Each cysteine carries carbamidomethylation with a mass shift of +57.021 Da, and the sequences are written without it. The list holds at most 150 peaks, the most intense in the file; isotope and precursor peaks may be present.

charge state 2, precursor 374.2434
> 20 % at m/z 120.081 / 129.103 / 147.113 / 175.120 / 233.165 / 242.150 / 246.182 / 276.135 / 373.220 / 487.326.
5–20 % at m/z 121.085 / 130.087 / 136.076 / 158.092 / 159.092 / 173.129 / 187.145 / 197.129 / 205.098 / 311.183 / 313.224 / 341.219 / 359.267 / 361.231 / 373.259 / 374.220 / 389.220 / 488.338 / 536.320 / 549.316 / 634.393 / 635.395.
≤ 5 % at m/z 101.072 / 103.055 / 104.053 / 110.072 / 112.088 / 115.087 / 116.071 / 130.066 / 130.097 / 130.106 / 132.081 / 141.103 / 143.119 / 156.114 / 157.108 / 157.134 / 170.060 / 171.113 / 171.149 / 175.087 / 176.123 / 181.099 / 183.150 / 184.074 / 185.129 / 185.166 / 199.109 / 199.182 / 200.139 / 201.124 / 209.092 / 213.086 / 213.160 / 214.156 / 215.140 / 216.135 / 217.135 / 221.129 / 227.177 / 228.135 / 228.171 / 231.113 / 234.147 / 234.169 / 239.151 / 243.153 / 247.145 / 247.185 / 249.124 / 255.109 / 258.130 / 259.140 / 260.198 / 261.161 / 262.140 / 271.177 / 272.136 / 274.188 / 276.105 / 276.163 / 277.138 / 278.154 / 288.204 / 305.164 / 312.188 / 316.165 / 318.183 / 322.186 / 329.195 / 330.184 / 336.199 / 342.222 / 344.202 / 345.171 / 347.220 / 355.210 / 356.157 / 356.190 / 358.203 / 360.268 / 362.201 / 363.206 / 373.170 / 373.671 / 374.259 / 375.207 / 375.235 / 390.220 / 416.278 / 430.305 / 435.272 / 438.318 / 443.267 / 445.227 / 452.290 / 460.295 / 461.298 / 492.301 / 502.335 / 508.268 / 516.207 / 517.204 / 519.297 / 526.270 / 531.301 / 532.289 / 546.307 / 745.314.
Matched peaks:
y1 +K	147.11
y2 +V	246.18
y3 +L	359.27
y4 +A	430.31
y5 +G	487.33
y6 +F	634.39
b2 +LF	261.16
b3 +G	318.18
b4 +A	389.22
y1-H2O	129.10
y1-NH3	130.09
y2-H2O	228.17
a2	233.17
int. AL-CO	157.13
int. AL	185.13
int. LV-CO	185.17
int. FG	205.10
int. LV	213.16
int. GAL	242.15
int. FGA	276.14
int. GALV	341.22
immonium F	120.08
immonium F+i	121.09
a2+i	234.17
int. GAL+i	243.15
y2+i	247.19
int. FGA+i	277.14
int. GALV+i	342.22
y3+i	360.27
b4+i	390.22
y6+i	635.40
Match: LFGALVK
ID confidence: 99%
Modifications: none
Molecular formula: C37H62N8O8
Precursor mass error: +4.3 ppm
Share of listed intensity explained: 52%
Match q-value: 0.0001
Protein's organism: Neurospora crassa
Residues whose order the peaks leave open: none

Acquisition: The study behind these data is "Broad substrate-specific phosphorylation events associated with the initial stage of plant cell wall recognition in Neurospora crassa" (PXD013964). Sample source (organism): Neurospora crassa. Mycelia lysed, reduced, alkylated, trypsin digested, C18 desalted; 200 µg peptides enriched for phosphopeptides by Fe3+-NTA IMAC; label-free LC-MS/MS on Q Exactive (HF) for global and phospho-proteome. The protease here was trypsin.